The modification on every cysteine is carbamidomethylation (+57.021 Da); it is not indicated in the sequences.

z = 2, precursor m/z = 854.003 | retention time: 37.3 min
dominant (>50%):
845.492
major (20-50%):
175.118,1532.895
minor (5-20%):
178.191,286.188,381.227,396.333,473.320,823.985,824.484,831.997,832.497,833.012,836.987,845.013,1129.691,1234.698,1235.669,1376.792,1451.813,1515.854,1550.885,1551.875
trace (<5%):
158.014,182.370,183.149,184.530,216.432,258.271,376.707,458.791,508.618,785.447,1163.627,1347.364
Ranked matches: no peptide assigned

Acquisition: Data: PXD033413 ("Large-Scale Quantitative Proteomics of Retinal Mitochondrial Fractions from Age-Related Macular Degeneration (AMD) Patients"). Organism: Homo sapiens. Sample details: material: retinal pigment epithelium, organelle-enriched fraction; clinical group: no AMD (Minnesota Grading System stage 1). Protein cleavage by trypsin. The spectra were recorded on Orbitrap Fusion Lumos.